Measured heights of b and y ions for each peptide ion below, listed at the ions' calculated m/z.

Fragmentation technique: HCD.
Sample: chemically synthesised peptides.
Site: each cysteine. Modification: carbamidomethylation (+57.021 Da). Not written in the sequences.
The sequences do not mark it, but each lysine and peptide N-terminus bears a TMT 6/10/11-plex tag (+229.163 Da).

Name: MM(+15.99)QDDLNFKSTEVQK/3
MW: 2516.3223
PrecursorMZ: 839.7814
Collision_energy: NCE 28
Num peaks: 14
361.211 17 b1
376.276 17 y1
504.334 17 y2
603.403 33 y3
639.395 17 y7++
712.929 17 y8++
751.332 17 b4
799.410 33 b9++
826.493 100 y10++
833.493 17 y5
866.359 33 b5
884.006 50 y11++
920.525 33 y6
957.971 17 b12++

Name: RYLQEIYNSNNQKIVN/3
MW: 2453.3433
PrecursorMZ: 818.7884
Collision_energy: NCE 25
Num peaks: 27
133.061 27 y1
232.129 40 y2
345.213 13 y3
386.271 13 b1
395.742 13 b4++
460.264 93 b5++
516.806 100 b6++
573.327 13 y8++
598.337 100 b7++
655.359 100 b8++
662.419 7 b3
698.875 60 b9++
702.471 53 y4
711.881 13 y10++
755.896 73 b10++
830.530 33 y5
876.947 53 b12++
919.520 13 b5
944.573 27 y6
1032.604 20 b6
1055.576 27 b13++
1058.616 20 y7
1112.118 20 b14++
1145.648 20 y8
1195.667 13 b7
1259.691 20 y9
1309.710 13 b8

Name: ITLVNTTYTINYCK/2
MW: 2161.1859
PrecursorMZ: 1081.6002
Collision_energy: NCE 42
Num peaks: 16
343.254 71 b1
376.276 32 y1
444.302 100 b2
536.306 29 y2
557.386 62 b3
656.454 32 b4
699.370 18 y3
770.497 16 b5
813.413 18 y4
871.545 6 b6
926.497 5 y5
972.593 3 b7
1027.544 4 y6
1135.656 2 b8
1190.608 1 y7
1236.704 2 b9

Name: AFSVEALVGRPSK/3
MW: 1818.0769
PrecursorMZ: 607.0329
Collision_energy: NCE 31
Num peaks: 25
301.207 47 b1
358.734 21 y4++
376.276 26 y1
387.245 32 y5++
436.779 16 y6++
448.276 16 b2
493.321 11 y7++
528.840 100 y8++
535.308 16 b3
593.361 32 y9++
630.369 5 b10++
634.376 21 b4
642.896 16 y10++
686.411 37 y11++
716.462 21 y4
759.946 84 y12++
763.419 79 b5
773.483 58 y5
834.456 89 b6
872.552 26 y6
947.540 53 b7
985.636 5 y7
1046.608 21 b8
1056.673 16 y8
1103.630 11 b9

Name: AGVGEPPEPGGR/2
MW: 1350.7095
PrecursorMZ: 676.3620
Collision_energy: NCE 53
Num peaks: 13
175.119 32 y1
232.140 7 y2
289.162 5 y3
301.207 38 b1
358.229 63 b2
386.215 100 y4
457.297 31 b3
514.319 38 b4
515.257 1 y5
612.310 5 y6
643.361 31 b5
709.363 19 y7
740.414 3 b6

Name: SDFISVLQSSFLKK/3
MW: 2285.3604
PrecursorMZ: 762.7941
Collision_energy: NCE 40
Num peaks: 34
317.202 16 b1
367.270 6 y2++
376.276 47 y1
423.812 9 y3++
432.229 100 b2
497.347 12 y4++
540.863 12 y5++
579.298 76 b3
584.379 16 y6++
648.408 15 y7++
692.382 54 b4
704.950 18 y8++
733.534 32 y2
754.484 6 y9++
779.414 83 b5
798.000 18 y10++
846.618 22 y3
854.542 5 y11++
878.482 59 b6
928.076 6 y12++
956.053 8 b13++
985.590 4 y13++
991.566 34 b7
993.686 15 y4
1080.718 21 y5
1119.625 15 b8
1167.750 35 y6
1206.657 5 b9
1293.689 4 b10
1295.809 20 y7
1408.893 18 y8
1507.961 4 y9
1553.841 4 b12
1594.993 7 y10

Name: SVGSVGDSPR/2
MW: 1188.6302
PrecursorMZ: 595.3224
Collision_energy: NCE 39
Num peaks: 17
175.119 25 y1
272.172 12 y2
317.202 20 b1
359.204 100 y3
416.271 12 b2
473.292 5 b3
474.231 1 y4
531.252 3 y5
560.324 17 b4
630.321 2 y6
659.393 10 b5
716.414 5 b6
774.374 11 y8
831.441 62 b7
873.442 8 y9
918.473 11 b8
1015.526 3 b9

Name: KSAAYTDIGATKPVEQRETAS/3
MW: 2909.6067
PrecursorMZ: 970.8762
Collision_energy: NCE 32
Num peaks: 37
373.252 2 b3++
408.771 2 b4++
490.302 5 b5++
540.826 2 b6++
587.428 13 b1
598.340 33 b7++
654.882 8 b8++
674.460 3 b2
683.393 14 b9++
687.383 8 y10++
691.337 27 y6
718.911 10 b10++
737.907 9 y11++
745.497 3 b3
769.435 3 b11++
773.425 9 y12++
801.936 15 y13++
816.534 5 b4
820.380 5 y7
858.478 100 y14++
915.992 3 y15++
948.064 51 b12++
966.515 5 y16++
979.598 3 b5
1016.501 39 y9
1046.125 7 b14++
1048.047 2 y17++
1080.645 3 b6
1110.646 24 b15++
1162.600 9 y20++
1174.675 4 b16++
1195.672 48 b7
1308.756 4 b8
1365.778 2 b9
1373.759 3 y10
1474.806 4 y11
1602.865 3 y13

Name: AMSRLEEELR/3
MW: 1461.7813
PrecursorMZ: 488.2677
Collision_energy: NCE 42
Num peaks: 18
175.119 91 y1
288.203 100 y2
301.207 30 b1
338.194 21 b4++
394.736 2 b5++
417.246 20 y3
432.248 32 b2
459.257 27 b6++
472.762 2 y7++
516.278 2 y8++
519.280 16 b3
523.779 48 b7++
546.288 28 y4
581.798 7 y9++
588.300 40 b8++
675.331 28 y5
788.415 23 y6
1175.593 1 b8

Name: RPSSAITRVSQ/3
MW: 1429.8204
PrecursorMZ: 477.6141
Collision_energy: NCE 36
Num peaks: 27
147.076 47 y1
193.639 27 b1++
234.108 47 y2
242.166 7 b2++
285.682 9 b3++
329.198 16 b4++
333.177 4 y3
352.208 5 y6++
364.716 25 b5++
386.271 11 b1
421.258 51 b6++
471.782 29 b7++
489.278 13 y4
523.285 5 y10++
549.833 4 b8++
570.356 2 b3
590.326 100 y5
642.883 4 b10++
657.388 2 b4
703.410 64 y6
728.425 7 b5
774.447 42 y7
841.509 7 b6
861.479 22 y8
942.557 4 b7
948.511 11 y9
1045.564 27 y10

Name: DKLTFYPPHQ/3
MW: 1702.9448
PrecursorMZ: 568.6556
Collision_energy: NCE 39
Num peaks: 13
147.076 8 y1
284.135 7 y2
345.197 5 b1
351.731 2 b2++
381.188 4 y3
408.273 5 b3++
458.797 30 b4++
478.241 7 y4
532.331 100 b5++
613.863 82 b6++
662.389 2 b7++
916.587 1 b4
1063.655 2 b5

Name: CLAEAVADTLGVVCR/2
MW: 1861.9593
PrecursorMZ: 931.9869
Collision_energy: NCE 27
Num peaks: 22
175.119 14 y1
335.150 9 y2
390.201 33 b1
434.218 14 y3
503.285 30 b2
574.322 32 b3
590.308 16 y5
703.365 48 b4
774.402 28 b5
804.440 100 y7
873.470 37 b6
919.467 19 y8
944.507 18 b7
990.504 30 y9
1059.534 75 b8
1089.572 17 y10
1160.609 31 y11
1273.666 5 b10
1289.652 15 y12
1360.689 18 y13
1473.773 12 y14
1528.824 6 b13